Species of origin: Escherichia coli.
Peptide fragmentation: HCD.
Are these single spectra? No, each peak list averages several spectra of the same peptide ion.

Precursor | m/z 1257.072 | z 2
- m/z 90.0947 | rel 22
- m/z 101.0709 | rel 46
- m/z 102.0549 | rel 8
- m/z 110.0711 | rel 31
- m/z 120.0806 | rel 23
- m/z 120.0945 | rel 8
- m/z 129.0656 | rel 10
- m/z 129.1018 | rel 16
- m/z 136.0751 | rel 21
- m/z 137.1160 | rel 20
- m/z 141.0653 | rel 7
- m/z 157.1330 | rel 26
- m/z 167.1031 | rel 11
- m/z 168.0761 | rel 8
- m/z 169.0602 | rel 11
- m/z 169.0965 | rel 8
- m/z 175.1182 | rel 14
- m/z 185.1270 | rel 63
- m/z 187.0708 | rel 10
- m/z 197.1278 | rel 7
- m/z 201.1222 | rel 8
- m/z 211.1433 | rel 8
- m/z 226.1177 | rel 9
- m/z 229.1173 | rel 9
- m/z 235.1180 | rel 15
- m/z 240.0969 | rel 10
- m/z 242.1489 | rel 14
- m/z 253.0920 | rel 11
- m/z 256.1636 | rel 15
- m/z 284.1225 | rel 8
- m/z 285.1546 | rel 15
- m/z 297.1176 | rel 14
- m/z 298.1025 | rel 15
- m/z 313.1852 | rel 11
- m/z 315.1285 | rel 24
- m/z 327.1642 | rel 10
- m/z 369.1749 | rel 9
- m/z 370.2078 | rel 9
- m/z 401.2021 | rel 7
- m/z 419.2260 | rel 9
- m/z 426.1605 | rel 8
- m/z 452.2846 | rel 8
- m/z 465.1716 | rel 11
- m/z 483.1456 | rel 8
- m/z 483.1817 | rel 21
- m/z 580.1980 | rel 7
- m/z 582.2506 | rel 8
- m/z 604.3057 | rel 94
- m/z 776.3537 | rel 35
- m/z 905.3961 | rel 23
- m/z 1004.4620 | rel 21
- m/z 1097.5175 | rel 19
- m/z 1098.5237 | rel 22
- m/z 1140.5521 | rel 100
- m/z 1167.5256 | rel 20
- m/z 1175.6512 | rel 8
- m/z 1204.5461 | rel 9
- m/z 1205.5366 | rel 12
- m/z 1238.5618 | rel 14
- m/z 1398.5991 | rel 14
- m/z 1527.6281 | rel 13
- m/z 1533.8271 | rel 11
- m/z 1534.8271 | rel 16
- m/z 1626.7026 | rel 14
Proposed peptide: ALQGEQGVVEC(cam)AYVEGD(cam)GQYAR(cam) (prob. 15%); or ALQGEQGVVEC(cam)AYVE(cam)GDGQYAR(cam) (prob. 15%); or ALQGEQGVVE(cam)C(cam)AYVEGDGQYAR(cam) (prob. 10%); or ALQGE(cam)QGVVEC(cam)AYVEGDGQYAR(cam) (prob. 10%); or other (prob. 50%)
Same sequence; the site is what is uncertain.
Ions assigned under the best match: b2 at 185.1270; immonium Q at 101.0709; a2 at 157.1330; immonium Y at 136.0751; b3 at 313.1852; b4 at 370.2078; immonium E at 102.0549